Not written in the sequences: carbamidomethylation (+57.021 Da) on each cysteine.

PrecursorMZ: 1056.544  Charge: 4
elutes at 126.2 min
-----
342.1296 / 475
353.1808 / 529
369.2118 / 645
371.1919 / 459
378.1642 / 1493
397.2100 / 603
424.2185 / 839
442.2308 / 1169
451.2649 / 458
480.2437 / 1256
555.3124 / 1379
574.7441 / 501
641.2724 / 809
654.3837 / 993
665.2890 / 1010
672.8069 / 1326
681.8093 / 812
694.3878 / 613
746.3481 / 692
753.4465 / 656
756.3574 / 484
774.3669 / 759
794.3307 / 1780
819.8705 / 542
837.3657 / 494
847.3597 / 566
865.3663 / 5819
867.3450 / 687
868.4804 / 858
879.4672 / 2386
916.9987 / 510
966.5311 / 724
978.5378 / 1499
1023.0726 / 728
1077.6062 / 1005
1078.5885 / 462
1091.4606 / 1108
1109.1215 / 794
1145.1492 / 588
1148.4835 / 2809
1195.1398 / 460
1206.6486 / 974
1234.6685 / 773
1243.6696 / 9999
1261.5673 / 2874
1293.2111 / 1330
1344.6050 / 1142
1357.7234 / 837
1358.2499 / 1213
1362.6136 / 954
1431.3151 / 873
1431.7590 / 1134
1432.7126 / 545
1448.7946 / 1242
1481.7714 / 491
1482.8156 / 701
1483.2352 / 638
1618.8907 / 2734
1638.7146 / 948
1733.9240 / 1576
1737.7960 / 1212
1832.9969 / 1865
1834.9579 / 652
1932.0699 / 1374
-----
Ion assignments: 451.2649 y3, 694.3878 y6, 879.4672 y8, 978.5378 y9, 1077.6062 y10, 1206.6486 y11, 1448.7946 y13, 1618.8907 y15, 1733.9240 y16, 1832.9969 y17, 916.9987 y17++, 1932.0699 y18, 966.5311 y18++, 1023.0726 y19++, 1109.1215 y21++, 1195.1398 y23++, 1243.6696 y24++, 1293.2111 y25++, 1357.7234 y26++, 665.2890 b6, 794.3307 b7, 865.3663 b8, 1091.4606 b10, 1148.4835 b11, 574.7441 b11++, 1261.5673 b12, 1362.6136 b13, 681.8093 b13++, 1638.7146 b15, 819.8705 b15++, 1737.7960 b16, 1431.7590 y13-NH3, 1234.6685 y24-H2O++, 847.3597 b8-H2O, 1344.6050 b13-H2O, 672.8069 b13-H2O++, 746.3481 b14-H2O++, 342.1296 PDE internal, 369.2118 VPTA internal, 371.1919 PTAT internal, 378.1642 TFE internal, 397.2100 VEAP internal, 442.2308 PTATA internal, 555.3124 PTATAI internal, 641.2724 PDEVEA internal
Best hit: SHPDEVEAPEGITFEVPTATAIVVN(+0.98)GINKEVVGQTAAYIR
Conf.: very strong, 98%
Other candidates: none in contention
PTMs: deamidation on N25
Chemical formula: C187H296N48O63
Bond coverage: 24 of 39
Source protein: Large ribosomal subunit protein uL6 (rplF, Q8DS28)
Species: Streptococcus mutans
Measured neutral mass: 4222.147 Da
Stretches of unproven order: S1-V6, P9-E10, T18-A19, T20-A21, G26-I27, N28-K29, G33-Q34, T35-A37, Y38-R40

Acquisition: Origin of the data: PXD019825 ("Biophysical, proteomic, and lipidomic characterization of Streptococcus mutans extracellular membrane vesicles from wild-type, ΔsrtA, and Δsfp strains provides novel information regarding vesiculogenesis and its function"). The sample is from Streptococcus mutans serotype C. Experimental condition: material: cytoplasmic membrane; medium: Terleckyj defined medium; genotype: sfp deletion. For digestion, trypsin was used. For these measurements the instrument was Q Exactive HF.